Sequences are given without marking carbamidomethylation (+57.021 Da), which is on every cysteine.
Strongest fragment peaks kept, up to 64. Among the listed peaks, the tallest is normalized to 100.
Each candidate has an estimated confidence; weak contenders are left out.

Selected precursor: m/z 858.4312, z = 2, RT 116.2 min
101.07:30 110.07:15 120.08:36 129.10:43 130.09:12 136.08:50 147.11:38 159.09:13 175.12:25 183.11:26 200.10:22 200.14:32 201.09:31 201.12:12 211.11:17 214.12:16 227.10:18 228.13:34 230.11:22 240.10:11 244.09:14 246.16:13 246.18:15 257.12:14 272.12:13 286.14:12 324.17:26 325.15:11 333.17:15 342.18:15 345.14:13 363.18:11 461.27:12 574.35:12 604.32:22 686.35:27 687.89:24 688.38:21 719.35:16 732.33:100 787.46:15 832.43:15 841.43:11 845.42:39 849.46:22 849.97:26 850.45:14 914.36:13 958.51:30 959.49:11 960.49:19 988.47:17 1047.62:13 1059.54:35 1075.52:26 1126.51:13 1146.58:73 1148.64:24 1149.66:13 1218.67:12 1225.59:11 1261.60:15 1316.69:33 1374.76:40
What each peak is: 732.33 (y6), 1146.58 (y10), 845.42 (y7), 1059.54 (y9), 1316.69 (y12), 201.09 (b2), 101.07 (imm(Q)), 958.51 (y8), 175.12 (y1), 257.12 (internal AQG), 272.12 (b3), 246.16 (y2)
Match: AEAQGLSTLLPEMEAR
Confidence: very high
Molecular formula: C72H122N20O26S | Calculated monoisotopic mass: 1714.8560 Da | Precursor error: -4.7 ppm | Explained intensity: 30% | Bond coverage: 10 of 15 | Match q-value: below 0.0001 | Protein: Peroxiredoxin-like 2A (DPMN_026062, A0A9D4RCD8) | Location: 4-19 | Observed mass: 1714.848 Da | Order not fixed by the main ion series: A1-E2, G5-L6, P11-E14
Probably co-isolated: YTEHSTVGLAQQWDQLDQLGMR (3+, m/z 859.41): 363.18 (y3), 604.32 (y5), 719.35 (y6), 832.43 (y7), 960.49 (y8), 988.47 (b9), 1075.52 (y9), 1261.60 (y10)

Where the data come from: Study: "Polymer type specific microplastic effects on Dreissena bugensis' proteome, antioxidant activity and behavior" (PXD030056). The sample comes from Dreissena rostriformis bugensis. Quagga mussels (Dreissena bugensis) were exposed for nine days to microplastic particles of polyamide, polyethylene terephthalate, polystyrene or polylactic acid, or to ground mussel shell as a natural particle control. Behaviour, antioxidant enzyme activity and the digestive gland proteome were compared between exposure groups. Proteins were subjected to digestion with trypsin. Source instrument: Q Exactive HF-X.